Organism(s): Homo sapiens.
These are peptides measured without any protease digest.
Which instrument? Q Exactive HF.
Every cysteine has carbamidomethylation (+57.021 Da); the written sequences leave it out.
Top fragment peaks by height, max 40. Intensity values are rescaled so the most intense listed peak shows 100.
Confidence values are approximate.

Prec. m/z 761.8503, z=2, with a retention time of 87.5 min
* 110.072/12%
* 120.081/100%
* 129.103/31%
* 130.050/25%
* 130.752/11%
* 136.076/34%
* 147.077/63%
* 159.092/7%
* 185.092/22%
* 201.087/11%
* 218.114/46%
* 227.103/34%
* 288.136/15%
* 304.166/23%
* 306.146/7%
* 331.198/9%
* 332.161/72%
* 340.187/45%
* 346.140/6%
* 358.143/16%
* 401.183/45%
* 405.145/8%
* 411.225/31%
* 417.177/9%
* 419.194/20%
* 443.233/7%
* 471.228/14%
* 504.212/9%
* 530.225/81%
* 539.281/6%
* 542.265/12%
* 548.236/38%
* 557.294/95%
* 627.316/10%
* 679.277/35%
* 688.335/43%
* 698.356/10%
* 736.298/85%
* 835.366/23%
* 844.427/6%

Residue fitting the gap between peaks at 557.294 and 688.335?
Measured gap 131.041 versus residue mass 131.040: a match to methionine (M).

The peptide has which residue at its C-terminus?
The residue is glutamine (Q).

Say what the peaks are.
147.077 = y1, 218.114 = y2, 331.198 = y3, 557.294 = y5, 688.335 = y6, 844.427 = y8, 185.092 = b2, 332.161 = b3, 419.194 = b4, 548.236 = b5, 679.277 = b6, 736.298 = b7, 835.366 = b8, 130.050 = y1-NH3, 201.087 = y2-NH3, 539.281 = y5-H2O, 401.183 = b4-H2O, 530.225 = b5-H2O, 304.166 = a3, 227.103 = int PE, 288.136 = int MGV, 306.146 = int AFS, 340.187 = int PEI, 358.143 = int MPE, 405.145 = int SEMG, 411.225 = int PEIA, 471.228 = int MPEI, 120.081 = immonium F

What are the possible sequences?
  (+42.01)-AAFSEMGVMPEIAQ (0.99)